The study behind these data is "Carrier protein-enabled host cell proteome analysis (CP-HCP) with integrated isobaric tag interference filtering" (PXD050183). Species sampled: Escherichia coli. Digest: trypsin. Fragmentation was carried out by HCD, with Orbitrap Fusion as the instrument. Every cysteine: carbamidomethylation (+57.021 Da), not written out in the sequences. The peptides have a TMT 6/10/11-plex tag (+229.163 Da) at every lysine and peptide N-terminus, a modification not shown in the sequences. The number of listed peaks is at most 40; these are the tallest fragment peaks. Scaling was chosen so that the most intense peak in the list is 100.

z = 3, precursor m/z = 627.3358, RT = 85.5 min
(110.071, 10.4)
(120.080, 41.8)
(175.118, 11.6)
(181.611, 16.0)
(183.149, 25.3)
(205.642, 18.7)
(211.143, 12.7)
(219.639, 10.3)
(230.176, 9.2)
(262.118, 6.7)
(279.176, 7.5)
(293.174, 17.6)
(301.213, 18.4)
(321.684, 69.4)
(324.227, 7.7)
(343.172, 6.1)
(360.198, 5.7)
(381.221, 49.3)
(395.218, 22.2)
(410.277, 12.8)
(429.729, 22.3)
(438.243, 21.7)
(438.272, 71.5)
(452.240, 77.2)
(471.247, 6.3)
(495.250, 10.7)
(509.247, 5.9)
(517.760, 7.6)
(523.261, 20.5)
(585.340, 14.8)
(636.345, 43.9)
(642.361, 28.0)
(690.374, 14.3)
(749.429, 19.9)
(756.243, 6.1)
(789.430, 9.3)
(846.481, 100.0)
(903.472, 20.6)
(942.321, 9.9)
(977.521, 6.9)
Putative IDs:
* AHFGFNMPILYNAR 99%
Mods: only the fixed ones
Precursor mass error: +4.8 ppm
Intensity explained: 79%
Backbone bonds with an ion: 12 of 13
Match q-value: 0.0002
What each peak is:
(110.071, 10.4) [immonium H]
(120.080, 41.8) [immonium F]
(175.118, 11.6) [y1]
(181.611, 16.0) [none]
(183.149, 25.3) [int(PI-CO)]
(205.642, 18.7) [none]
(211.143, 12.7) [int(PI)]
(219.639, 10.3) [b2^2]
(230.176, 9.2) [none]
(262.118, 6.7) [int(FN)]
(279.176, 7.5) [none]
(293.174, 17.6) [b3^2]
(301.213, 18.4) [b1]
(321.684, 69.4) [b4^2]
(324.227, 7.7) [int(PIL)]
(343.172, 6.1) [y3-NH3]
(360.198, 5.7) [y3]
(381.221, 49.3) [none]
(395.218, 22.2) [b5^2]
(410.277, 12.8) [a2]
(429.729, 22.3) [none]
(438.243, 21.7) [none]
(438.272, 71.5) [b2]
(452.240, 77.2) [b6^2]
(471.247, 6.3) [none]
(495.250, 10.7) [none]
(509.247, 5.9) [b7-NH3^2]
(517.760, 7.6) [b7^2]
(523.261, 20.5) [y4]
(585.340, 14.8) [b3]
(636.345, 43.9) [y5]
(642.361, 28.0) [b4]
(690.374, 14.3) [none]
(749.429, 19.9) [y6]
(756.243, 6.1) [none]
(789.430, 9.3) [b5]
(846.481, 100.0) [y7]
(903.472, 20.6) [b6]
(942.321, 9.9) [none]
(977.521, 6.9) [y8]